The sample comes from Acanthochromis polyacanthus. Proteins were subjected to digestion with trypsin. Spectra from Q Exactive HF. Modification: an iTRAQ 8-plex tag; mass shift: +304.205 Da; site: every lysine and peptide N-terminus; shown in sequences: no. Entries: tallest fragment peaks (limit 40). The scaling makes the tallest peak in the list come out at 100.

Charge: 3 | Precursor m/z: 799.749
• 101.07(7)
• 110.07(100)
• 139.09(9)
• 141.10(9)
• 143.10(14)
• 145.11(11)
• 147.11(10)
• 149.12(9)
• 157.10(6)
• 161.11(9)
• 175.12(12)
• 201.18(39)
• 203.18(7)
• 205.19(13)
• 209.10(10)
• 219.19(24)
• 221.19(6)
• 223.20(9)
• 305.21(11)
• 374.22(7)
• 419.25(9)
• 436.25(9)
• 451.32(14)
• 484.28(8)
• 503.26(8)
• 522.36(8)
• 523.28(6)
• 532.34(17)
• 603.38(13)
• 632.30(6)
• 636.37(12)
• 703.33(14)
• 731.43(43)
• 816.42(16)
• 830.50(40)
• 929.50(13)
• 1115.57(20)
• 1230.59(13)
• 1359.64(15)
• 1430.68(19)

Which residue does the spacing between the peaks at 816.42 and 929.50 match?
They sit 113.08 apart, and that matches leucine or isoleucine (L/I) (residue mass 113.08).

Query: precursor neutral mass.
A neutral mass of 2396.225 Da follows from (m/z − 1.00728) × 3.

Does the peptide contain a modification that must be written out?
Yes. The peptide carries the following: deamidation on N10.

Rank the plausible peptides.
* GGIAQVHAEN(deam)GEIIAEEQAR [0.99]

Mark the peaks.
101.07: Imm-Q | 110.07: Imm-H | 175.12: y1 | 209.10: internal HA | 305.21: cleaved tag | 374.22: y3 | 419.25: b2 | 484.28: b7 2+ | 503.26: y4 | 532.34: b3 | 603.38: b4 | 632.30: y5 | 703.33: y6 | 731.43: b5 | 816.42: y7 | 830.50: b6 | 929.50: y8 | 1115.57: y10 | 1230.59: y11 | 1359.64: y12 | 1430.68: y13

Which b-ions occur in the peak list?
b2, b3, b4, b5, b6 and b7.

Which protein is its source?
Dihydropyrimidinase like 3 (A0A3Q1GHY4), residues 192 to 211.

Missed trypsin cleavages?
Zero missed sites.